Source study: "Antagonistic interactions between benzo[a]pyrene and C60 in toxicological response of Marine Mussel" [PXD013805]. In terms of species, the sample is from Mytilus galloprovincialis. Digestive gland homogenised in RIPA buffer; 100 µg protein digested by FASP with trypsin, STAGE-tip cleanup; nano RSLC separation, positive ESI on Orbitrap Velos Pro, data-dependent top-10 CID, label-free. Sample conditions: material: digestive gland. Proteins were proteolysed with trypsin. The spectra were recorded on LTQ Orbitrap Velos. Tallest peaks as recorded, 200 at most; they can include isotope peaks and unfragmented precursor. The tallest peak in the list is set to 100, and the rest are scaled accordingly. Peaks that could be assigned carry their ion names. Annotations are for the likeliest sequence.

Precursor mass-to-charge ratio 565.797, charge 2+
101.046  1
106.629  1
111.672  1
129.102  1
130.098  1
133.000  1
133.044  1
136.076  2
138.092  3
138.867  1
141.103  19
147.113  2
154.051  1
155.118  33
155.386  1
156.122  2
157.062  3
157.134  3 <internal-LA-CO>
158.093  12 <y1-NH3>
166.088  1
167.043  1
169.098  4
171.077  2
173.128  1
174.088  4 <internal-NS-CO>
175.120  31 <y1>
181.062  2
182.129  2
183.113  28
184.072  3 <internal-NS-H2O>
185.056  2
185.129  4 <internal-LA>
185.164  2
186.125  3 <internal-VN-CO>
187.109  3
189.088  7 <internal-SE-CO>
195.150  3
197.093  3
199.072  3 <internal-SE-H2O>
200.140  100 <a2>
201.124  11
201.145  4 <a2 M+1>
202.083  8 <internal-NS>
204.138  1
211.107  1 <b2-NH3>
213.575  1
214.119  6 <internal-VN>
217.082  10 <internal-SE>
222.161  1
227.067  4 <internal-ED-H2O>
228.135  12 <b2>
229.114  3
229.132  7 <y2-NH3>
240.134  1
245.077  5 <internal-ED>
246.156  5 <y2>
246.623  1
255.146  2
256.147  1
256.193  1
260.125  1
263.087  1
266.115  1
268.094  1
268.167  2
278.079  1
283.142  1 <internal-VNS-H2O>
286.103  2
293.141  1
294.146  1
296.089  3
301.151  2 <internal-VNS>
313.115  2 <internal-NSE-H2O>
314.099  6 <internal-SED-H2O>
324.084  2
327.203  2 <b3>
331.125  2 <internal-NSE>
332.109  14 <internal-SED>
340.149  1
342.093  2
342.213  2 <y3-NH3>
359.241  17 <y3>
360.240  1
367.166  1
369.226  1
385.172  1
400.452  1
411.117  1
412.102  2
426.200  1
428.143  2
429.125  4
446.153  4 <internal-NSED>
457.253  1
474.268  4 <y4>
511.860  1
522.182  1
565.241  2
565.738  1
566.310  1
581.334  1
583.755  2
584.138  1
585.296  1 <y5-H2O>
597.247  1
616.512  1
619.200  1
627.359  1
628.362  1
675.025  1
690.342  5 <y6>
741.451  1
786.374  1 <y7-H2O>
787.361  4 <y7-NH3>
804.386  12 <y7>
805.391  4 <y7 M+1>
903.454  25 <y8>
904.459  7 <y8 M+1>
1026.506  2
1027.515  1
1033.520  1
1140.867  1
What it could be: {"NIVNSEDLAR": "99%"}
Molecular formula: C46H79N15O18
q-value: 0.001
Precursor neutral mass: 1129.579 Da